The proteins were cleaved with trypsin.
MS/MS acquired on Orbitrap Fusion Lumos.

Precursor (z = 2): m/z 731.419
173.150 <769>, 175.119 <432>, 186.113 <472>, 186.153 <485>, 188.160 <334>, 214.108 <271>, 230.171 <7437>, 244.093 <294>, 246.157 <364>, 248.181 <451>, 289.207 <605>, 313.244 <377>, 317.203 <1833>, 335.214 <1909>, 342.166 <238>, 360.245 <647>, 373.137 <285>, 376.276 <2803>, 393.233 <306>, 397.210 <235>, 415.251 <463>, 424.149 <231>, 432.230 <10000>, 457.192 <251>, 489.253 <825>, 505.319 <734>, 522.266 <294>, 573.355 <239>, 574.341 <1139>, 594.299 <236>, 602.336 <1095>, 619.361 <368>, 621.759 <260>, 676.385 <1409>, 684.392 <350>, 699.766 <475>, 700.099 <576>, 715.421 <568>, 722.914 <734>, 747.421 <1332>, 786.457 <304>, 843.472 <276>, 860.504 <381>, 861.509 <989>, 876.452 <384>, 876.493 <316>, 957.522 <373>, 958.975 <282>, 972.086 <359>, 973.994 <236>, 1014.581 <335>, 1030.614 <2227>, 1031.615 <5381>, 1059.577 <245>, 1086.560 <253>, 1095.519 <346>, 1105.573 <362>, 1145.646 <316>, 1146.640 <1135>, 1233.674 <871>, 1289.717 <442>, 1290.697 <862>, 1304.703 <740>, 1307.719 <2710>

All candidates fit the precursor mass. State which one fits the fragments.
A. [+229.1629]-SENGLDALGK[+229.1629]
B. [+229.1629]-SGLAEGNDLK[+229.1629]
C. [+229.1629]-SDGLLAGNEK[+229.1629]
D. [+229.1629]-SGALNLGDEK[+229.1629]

Answer: C
b and y ions matched: 4 for A, 4 for B, 17 for C and 6 for D.

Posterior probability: 99%
Fragment annotation: 230.171 -> whole tag | 244.093 -> NE internal | 289.207 -> a1 | 317.203 -> b1 | 376.276 -> y1 | 432.230 -> b2 | 489.253 -> b3 | 505.319 -> y2 | 574.341 -> a4 | 602.336 -> b4 | 619.361 -> y3 | 676.385 -> y4 | 715.421 -> b5 | 722.914 -> precursor-NH3^2 | 747.421 -> y5 | 786.457 -> b6 | 843.472 -> b7 | 860.504 -> y6 | 957.522 -> b8 | 1030.614 -> y8 | 1086.560 -> b9 | 1145.646 -> y9